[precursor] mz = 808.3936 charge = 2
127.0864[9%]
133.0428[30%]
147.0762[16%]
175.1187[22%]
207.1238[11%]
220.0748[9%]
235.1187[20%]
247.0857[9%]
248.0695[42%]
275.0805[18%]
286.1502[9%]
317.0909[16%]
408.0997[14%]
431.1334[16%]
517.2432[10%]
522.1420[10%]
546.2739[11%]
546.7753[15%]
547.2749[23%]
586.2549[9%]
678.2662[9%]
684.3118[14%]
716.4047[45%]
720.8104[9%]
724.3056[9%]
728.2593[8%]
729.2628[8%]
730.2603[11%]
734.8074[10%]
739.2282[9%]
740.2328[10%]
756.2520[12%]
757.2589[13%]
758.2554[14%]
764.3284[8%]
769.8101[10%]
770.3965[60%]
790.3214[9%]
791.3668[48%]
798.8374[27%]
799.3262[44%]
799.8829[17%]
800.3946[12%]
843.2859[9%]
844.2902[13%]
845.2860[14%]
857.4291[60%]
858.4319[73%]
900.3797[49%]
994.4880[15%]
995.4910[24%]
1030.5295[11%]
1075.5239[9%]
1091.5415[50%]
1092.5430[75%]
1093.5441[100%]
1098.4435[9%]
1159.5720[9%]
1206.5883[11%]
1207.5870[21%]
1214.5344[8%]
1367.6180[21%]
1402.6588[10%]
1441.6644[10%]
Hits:
1) (+57.02)-RNEEAQDLSGGVQR (prob. 0.30)
Neutral mass: 1614.773 Da
Annotated peaks: y1 175.1187; y2-NH3 286.1502; b4 586.2549; y7 716.4047; p-NH3²⁺ 799.8829; b7 900.3797; y10 1030.5295; y11 1159.5720; b11 1214.5344; y13 1402.6588; b13 1441.6644

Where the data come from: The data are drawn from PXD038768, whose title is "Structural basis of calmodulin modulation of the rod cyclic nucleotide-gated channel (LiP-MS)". Material from Bos taurus was analysed. Sample conditions: material: rod outer segment membranes. The proteins were cleaved with trypsin. Acquired on Orbitrap Exploris 480 with HCD.